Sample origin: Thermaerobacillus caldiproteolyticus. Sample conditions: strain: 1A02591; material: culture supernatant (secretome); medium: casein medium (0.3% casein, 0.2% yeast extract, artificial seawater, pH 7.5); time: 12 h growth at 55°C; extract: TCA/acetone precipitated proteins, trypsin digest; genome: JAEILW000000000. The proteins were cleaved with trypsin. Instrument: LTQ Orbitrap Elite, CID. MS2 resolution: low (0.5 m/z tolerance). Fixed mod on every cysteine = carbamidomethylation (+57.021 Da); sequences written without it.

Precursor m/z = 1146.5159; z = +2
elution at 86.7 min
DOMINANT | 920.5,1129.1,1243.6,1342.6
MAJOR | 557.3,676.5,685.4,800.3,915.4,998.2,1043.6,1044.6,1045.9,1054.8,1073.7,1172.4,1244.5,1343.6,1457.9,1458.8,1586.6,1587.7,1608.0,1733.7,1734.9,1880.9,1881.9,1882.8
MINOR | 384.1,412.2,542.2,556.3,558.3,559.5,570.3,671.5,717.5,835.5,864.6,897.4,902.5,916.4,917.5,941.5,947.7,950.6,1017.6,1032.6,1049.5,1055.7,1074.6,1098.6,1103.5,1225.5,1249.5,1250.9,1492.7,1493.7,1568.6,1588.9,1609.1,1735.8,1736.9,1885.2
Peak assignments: 384.1 (a4); 412.2 (b4); 542.2 (b5-NH3); 556.3 (y4); 559.5 (b5); 685.4 (y5); 800.3 (y6); 835.5 (b7); 897.4 (y7-H2O); 915.4 (y7); 916.4 (y7 M+1); 950.6 (b8); 1032.6 (b9-NH3); 1043.6 (y8); 1044.6 (y8 M+1); 1049.5 (b9); 1054.8 (y17 2+); 1073.7 (b18 2+); 1103.5 (b10-NH3 or y18 2+); 1172.4 (y9); 1225.5 (y10-H2O); 1243.6 (y10); 1244.5 (y10 M+1); 1249.5 (b11); 1342.6 (y11); 1343.6 (y11 M+1); 1457.9 (y12); 1492.7 (b13); 1493.7 (b13 M+1); 1586.6 (y13); 1587.7 (y13 M+1); 1608.0 (b14); 1609.1 (b14 M+1); 1733.7 (y14); 1734.9 (y14 M+1); 1880.9 (y15); 1881.9 (y15 M+1)
Top hit: SPNIFFEDVAEKDDEFFDK
Estimated confidence: almost certain
Next best: -
Elemental formula: C105H146N22O36
Calculated monoisotopic mass: 2291.0270 Da
Precursor error: -4.3 ppm
Explained intensity: 64%
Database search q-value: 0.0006
Order not fixed by the main ion series: S1-P2, N3-I4, F16-D18